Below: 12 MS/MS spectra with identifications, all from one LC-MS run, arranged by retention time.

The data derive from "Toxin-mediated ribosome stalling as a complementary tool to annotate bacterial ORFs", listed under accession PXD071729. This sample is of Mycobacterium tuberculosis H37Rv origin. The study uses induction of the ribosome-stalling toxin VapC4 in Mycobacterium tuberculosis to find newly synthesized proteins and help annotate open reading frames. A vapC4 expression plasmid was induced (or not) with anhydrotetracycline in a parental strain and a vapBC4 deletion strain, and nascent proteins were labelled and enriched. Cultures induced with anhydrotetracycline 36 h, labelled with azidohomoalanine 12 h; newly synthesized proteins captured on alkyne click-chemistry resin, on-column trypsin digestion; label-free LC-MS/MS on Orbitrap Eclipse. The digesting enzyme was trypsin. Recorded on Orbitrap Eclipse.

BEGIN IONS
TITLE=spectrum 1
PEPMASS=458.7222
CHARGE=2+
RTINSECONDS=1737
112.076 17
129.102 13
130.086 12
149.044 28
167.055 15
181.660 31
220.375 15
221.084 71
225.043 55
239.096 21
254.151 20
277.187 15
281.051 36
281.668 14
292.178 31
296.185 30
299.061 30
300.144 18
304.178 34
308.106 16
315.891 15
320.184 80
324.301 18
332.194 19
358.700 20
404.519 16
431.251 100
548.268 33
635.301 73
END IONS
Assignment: [Gln->pyro-Glu]-QGISSENAK
Conf.: 90%
Modifications: cyclisation to pyroglutamate on the N-terminus | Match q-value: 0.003 | Source protein: Nucleotide-binding protein Rv0566c (Rv0566c, P9WFK9)
Ions assigned:
- y3, 332.194
- y5, 548.268
- y6, 635.301
- y1-H2O, 129.102
- y1-NH3, 130.086
- a3, 254.151

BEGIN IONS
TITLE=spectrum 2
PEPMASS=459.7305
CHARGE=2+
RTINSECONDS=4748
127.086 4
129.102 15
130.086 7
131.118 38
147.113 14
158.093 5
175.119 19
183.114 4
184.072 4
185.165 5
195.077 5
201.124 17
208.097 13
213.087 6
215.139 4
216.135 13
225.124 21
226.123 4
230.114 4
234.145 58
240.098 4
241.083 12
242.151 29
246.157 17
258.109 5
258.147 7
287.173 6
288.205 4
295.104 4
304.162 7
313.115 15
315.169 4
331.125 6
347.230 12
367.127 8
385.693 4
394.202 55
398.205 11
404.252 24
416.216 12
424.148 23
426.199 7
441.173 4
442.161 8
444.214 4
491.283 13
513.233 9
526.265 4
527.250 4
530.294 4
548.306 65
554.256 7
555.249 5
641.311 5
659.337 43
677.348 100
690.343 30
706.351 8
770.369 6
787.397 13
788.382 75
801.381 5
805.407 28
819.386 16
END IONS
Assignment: VEGSIEER
Conf.: 90%
Modifications: none | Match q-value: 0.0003 | Source protein: Polyketide synthase Pks13 (pks13, I6X8D2)
Ions assigned:
- y1, 175.119
- y2, 304.162
- y6, 690.343
- y7, 819.386
- y1-NH3, 158.093
- y7-H2O, 801.381
- a2, 201.124
- a3, 258.147
Further peaks fit a co-eluting peptide: IQEGSGLSK, 2+, precursor 459.75. Ions: y1 147.113, y2 234.145, b2 242.151, y3 347.230, y4 404.252, y5 491.283, y6 548.306, y7 677.348, y8 805.407

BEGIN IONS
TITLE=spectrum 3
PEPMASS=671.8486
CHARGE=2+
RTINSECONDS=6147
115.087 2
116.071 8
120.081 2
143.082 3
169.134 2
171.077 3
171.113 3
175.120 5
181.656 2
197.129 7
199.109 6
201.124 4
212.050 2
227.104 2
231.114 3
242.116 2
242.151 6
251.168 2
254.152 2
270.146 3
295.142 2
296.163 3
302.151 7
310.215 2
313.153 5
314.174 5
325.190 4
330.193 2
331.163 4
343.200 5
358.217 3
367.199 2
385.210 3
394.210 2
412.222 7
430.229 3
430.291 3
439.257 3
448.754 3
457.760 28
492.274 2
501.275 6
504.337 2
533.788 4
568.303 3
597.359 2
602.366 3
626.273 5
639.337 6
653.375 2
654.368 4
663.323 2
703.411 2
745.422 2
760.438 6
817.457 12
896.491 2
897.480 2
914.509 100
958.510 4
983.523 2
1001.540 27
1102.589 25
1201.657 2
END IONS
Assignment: FTAAPVLEEAPTP
Conf.: 90%
Modifications: none | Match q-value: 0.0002 | Source protein: ESX-1 secretion system protein EccCa1 (eccCa1, P9WNB3)
Ions assigned:
- y1, 116.071
- y3, 314.174
- y4, 385.210
- y2-H2O, 199.109
- y3-H2O, 296.163
- y4-H2O, 367.199
- b2-H2O, 231.114
- b3-H2O, 302.151
- parent-NH3++, 663.323
- Imm-F, 120.081
Further peaks fit a co-eluting peptide: AAVTSPGGTTAAALR, 2+, precursor 672.37. Ions: b2 143.082, y1 175.120, b3 242.151, b4 343.200, b5 430.229, y6 602.366, y7 703.411, y9 817.457, y10 914.509, y11 1001.540, y12 1102.589, y13 1201.657

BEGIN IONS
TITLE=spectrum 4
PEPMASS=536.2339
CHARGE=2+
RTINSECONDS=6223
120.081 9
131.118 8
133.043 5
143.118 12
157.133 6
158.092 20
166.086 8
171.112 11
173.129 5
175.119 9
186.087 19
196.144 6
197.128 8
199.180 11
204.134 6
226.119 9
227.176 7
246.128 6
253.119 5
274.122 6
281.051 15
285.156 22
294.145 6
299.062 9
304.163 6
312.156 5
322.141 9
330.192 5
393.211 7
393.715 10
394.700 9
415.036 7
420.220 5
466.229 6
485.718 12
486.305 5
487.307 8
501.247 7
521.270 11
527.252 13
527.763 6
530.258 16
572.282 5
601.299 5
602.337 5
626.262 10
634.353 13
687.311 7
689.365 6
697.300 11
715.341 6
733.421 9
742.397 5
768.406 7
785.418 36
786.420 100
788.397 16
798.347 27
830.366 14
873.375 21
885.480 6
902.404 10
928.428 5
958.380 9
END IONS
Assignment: LC[Carbamidomethyl]TAC[Carbamidomethyl]FDGK
Conf.: 90%
Modifications: carbamidomethylation on C2 and carbamidomethylation on C5 | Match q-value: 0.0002 | Source protein: Amidophosphoribosyltransferase (purF, P9WHQ7)
Ions assigned:
- y2, 204.134
- y4, 466.229
- y5, 626.262
- y6, 697.300
- y7, 798.347
- y8, 958.380
- b2, 274.122
- a2, 246.128
- Imm-F, 120.081
- Imm-C(cam), 133.043

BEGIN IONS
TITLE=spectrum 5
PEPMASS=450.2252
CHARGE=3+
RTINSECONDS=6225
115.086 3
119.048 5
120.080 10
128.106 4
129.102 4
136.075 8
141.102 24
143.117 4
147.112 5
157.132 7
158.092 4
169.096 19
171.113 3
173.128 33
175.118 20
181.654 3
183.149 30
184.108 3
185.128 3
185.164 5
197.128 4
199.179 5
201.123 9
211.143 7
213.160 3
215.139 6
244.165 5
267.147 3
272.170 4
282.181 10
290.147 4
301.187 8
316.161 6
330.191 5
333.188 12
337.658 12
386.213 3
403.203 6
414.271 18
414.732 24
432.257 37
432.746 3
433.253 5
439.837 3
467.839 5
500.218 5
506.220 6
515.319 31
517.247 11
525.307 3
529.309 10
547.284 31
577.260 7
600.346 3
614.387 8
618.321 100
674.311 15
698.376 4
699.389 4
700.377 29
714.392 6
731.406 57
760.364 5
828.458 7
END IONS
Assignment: AAAEFVGSVNGGNR
Conf.: 90%
Modifications: none | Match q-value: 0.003 | Source protein: Putative glutaredoxin Rv3198A (Rv3198A, P9WN17)
Ions assigned:
- y1, 175.118
- y4, 403.203
- y5, 517.247
- y8, 760.364
- y1-NH3, 158.092
- y5-NH3, 500.218
- a2, 115.086
- Imm-F, 120.080
Further peaks fit a co-eluting peptide: APIADVTGR, 2+, precursor 450.25. Ions: b2 169.096, b3 282.181, y3 333.188, y4 432.257, y5 547.284, y6 618.321, y7 731.406, y8 828.458

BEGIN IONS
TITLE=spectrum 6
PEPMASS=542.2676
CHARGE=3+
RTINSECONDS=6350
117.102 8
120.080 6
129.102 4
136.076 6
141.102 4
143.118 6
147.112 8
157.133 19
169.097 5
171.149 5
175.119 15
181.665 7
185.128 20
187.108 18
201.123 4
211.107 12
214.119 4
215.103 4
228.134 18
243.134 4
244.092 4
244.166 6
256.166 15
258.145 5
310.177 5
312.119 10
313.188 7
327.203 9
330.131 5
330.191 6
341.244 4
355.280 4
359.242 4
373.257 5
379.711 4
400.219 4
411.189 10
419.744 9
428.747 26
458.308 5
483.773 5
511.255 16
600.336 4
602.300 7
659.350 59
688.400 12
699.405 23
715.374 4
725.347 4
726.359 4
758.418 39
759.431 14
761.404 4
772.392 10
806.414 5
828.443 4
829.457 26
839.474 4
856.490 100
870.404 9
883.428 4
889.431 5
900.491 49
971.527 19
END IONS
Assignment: VPADQVDQGIEYYK
Conf.: 90%
Modifications: none | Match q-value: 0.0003 | Source protein: Uncharacterized protein Rv2557 (Rv2557, P9WLA5)
Ions assigned:
- y1, 147.112
- y2, 310.177
- y5, 715.374
- y6, 772.392
- b5, 511.255
- b7, 725.347
- y1-H2O, 129.102
- y7-NH3, 883.428
- Imm-Y, 136.076
Further peaks fit a co-eluting peptide: IAAAVGNDVVR, 2+, precursor 542.81. Ions: y1 175.119, b2 185.128, b3 256.166, b4 327.203, y3 373.257, y6 659.350, y7 758.418, y8 829.457, y9 900.491, y10 971.527

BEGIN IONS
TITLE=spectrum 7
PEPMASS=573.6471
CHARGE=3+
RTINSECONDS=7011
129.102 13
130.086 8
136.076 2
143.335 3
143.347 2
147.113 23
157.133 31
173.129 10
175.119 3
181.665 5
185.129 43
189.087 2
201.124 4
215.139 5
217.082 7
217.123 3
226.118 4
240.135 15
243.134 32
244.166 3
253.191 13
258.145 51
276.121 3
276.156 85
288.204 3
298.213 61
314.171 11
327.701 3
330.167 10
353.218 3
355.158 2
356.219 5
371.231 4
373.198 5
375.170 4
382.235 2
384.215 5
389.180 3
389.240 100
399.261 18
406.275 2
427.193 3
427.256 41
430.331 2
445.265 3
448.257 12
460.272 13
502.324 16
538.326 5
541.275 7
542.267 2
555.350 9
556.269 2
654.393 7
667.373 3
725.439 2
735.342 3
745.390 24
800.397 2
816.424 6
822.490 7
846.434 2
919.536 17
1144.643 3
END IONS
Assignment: TVGLGM[Oxidation]PQPPAPTLAPR
Conf.: 99%
Modifications: oxidation on M6 | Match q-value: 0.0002 | Source protein: 4-hydroxy-3-methylbut-2-en-1-yl diphosphate synthase (flavodoxin) (ispG, P9WKG3)
Ions assigned:
- y1, 175.119
- y6, 654.393
- y6++, 327.701
- y7, 725.439
- y8, 822.490
- y9, 919.536
- y9++, 460.272
- y11, 1144.643
- b2, 201.124
- b3, 258.145
- b4, 371.231
- b8, 800.397
- b3-H2O, 240.135
- b4-H2O, 353.218
- a2, 173.129
Further peaks fit a co-eluting peptide: TDLAPAEPFGK, 2+, precursor 573.30. Ions: y1 147.113, b2 217.082, b3 330.167, y4 448.257, y7 745.390, y8 816.424

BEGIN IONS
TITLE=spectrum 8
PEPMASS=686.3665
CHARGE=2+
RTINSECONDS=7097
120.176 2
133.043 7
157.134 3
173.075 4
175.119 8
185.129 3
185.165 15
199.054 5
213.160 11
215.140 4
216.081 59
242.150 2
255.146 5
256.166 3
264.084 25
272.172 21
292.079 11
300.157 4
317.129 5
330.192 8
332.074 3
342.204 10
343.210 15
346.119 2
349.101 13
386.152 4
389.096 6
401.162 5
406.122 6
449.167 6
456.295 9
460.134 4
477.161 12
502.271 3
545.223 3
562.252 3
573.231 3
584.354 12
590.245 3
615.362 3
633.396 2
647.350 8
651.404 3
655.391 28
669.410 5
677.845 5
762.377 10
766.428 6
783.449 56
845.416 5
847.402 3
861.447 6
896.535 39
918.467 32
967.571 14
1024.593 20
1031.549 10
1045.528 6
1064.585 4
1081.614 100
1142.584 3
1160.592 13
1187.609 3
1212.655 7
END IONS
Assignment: LAAASIDDIGAAAGR
Conf.: 90%
Modifications: none | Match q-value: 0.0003 | Source protein: Probable conserved integral membrane protein (Rv3092c, I6Y2I9)
Ions assigned:
- y1, 175.119
- y6, 502.271
- y7, 615.362
- y9, 845.416
- y11, 1045.528
- y13, 1187.609
- b2, 185.129
- b3, 256.166
- a2, 157.134
- parent-NH3++, 677.845
Further peaks fit a co-eluting peptide: C[Carbamidomethyl]MGGAIQAQLAPR, 2+, precursor 686.84. Ions: y2 272.172, b2 292.079, y3 343.210, b3 349.101, b4 406.122, y4 456.295, b5 477.161, y5 584.354, b6 590.245, y6 655.391, y7 783.449, y8 896.535, y9 967.571, y10 1024.593, y11 1081.614, y12 1212.655

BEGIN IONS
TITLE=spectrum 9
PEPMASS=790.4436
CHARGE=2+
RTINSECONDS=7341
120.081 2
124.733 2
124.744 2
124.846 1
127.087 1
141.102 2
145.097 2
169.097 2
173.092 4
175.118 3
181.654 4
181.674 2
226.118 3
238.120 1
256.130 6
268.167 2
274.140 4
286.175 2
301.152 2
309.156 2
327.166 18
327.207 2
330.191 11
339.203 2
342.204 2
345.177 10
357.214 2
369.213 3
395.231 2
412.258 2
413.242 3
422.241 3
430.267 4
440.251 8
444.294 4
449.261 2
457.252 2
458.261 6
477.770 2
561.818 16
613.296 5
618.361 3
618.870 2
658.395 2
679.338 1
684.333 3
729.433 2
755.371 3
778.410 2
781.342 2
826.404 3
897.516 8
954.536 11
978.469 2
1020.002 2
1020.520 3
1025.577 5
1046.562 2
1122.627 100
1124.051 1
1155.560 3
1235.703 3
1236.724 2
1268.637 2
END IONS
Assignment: TATALPAGPAAVDVVAR
Conf.: 99%
Modifications: none | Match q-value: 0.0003 | Source protein: L-cysteine:1D-myo-inositol 2-amino-2-deoxy-alpha-D-glucopyranoside ligase (mshC, P9WJM9)
Ions assigned:
- y1, 175.118
- y4, 444.294
- y6, 658.395
- y7, 729.433
- y9, 897.516
- y9++, 449.261
- y10, 954.536
- y10++, 477.770
- y11, 1025.577
- y12, 1122.627
- y12++, 561.818
- y13, 1235.703
- y13++, 618.361
- b2, 173.092
- b3, 274.140
- b4, 345.177
- b5, 458.261
- b3-H2O, 256.130
- b4-H2O, 327.166
- b5-H2O, 440.251
- a2, 145.097
- a5, 430.267
- internal PA-CO, 141.102
- internal PA, 169.097
- internal PAG, 226.118
- internal TAL-H2O, 268.167
- internal TAL, 286.175
- internal LPAG, 339.203
- internal ATAL, 357.214
- internal VDVV, 413.242

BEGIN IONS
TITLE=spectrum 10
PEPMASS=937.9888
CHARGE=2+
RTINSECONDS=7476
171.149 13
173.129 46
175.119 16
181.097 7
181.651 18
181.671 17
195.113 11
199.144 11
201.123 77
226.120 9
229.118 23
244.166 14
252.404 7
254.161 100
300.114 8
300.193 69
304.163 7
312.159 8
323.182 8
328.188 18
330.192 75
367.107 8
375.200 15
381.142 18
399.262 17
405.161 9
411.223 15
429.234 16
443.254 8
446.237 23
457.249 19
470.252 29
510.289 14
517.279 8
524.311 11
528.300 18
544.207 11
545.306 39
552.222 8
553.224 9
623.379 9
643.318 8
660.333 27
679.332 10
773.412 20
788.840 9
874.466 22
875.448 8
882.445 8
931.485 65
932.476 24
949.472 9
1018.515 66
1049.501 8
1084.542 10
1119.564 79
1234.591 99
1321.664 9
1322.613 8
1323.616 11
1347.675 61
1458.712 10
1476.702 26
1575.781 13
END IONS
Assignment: TVVVELDTSGTIDVAAER
Conf.: 99%
Modifications: none | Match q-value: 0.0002 | Source protein: Valine--tRNA ligase (valS, P9WFS9)
Ions assigned:
- y1, 175.119
- y2, 304.163
- y3, 375.200
- y4, 446.237
- y5, 545.306
- y6, 660.333
- y7, 773.412
- y8, 874.466
- y9, 931.485
- y10, 1018.515
- y11, 1119.564
- y12, 1234.591
- y13, 1347.675
- y14, 1476.702
- y15, 1575.781
- b2, 201.123
- b3, 300.193
- b4, 399.262
- b5, 528.300
- y9-H2O++, 457.249
- y14-H2O, 1458.712
- b5-H2O, 510.289
- b6-H2O, 623.379
- b11-H2O, 1084.542
- a2, 173.129
- internal VV-CO, 171.149
- internal VV, 199.144
- internal VE, 229.118
- internal VVE, 328.188
- internal TIDV, 429.234

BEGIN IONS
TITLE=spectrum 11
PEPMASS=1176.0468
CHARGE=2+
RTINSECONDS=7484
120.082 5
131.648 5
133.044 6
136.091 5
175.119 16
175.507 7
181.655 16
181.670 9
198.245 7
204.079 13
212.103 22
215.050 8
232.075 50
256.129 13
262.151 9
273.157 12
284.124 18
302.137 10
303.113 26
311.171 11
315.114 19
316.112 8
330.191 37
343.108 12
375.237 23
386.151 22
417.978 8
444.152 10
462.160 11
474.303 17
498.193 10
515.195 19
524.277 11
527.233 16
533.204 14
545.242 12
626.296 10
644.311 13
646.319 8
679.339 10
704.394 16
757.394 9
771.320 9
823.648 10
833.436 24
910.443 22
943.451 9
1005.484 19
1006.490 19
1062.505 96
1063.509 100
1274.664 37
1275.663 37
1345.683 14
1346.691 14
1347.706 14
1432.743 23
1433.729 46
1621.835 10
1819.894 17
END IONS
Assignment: AC[Carbamidomethyl]ATEPTGMSAVLGGDETEVLSR
Conf.: 99%
Modifications: carbamidomethylation on C2 | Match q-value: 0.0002 | Source protein: Malonyl CoA-acyl carrier protein transacylase (fabD, P9WNG5)
Ions assigned:
- y1, 175.119
- y2, 262.151
- y3, 375.237
- y4, 474.303
- y6, 704.394
- y7, 833.436
- y9, 1005.484
- y10, 1062.505
- y12, 1274.664
- b2, 232.075
- b3, 303.113
- b5, 533.204
- b4-H2O, 386.151
- b5-H2O, 515.195
- a2, 204.079
- internal PTG, 256.129
- internal ATE-H2O, 284.124
- internal ATE, 302.137
- internal PTGMSA, 545.242
- Imm-C(cam), 133.044
- y9 iso1, 1006.490
- y10 iso1, 1063.509
- y12 iso1, 1275.663

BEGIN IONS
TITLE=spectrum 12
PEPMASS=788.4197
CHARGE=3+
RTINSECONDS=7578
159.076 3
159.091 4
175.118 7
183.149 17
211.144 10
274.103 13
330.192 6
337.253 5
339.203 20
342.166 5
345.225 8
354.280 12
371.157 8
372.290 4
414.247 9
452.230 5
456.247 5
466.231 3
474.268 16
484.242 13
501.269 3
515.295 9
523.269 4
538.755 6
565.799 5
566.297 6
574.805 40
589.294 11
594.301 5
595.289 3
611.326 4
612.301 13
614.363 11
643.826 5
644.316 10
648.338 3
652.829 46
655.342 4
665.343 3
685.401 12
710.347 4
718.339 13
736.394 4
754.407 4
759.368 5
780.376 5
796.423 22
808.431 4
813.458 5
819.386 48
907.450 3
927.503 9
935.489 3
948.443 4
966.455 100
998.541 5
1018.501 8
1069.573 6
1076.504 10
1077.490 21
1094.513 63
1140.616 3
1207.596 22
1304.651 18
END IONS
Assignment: AASVGSLSVPPAWAAANQAVTPAAR
Conf.: 90%
Modifications: none | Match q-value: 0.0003
Ions assigned:
- y1, 175.118
- y4, 414.247
- y5, 515.295
- y6, 614.363
- y7, 685.401
- y8, 813.458
- y9, 927.503
- y10, 998.541
- y11, 1069.573
- y12, 1140.616
- y16++, 796.423
- b8-H2O, 655.342
- b9-H2O, 754.407
- Imm-W, 159.091
Further peaks fit a co-eluting peptide: TGDPLQFTEDEGIR, 2+, precursor 789.38. Ions: b2 159.076, b3 274.103, y3 345.225, b4 371.157, y4 474.268, b5 484.242, y5 589.294, b6 612.301, y6 718.339, b7 759.368, y7 819.386, y8 966.455, y9 1094.513, y10 1207.596, y11 1304.651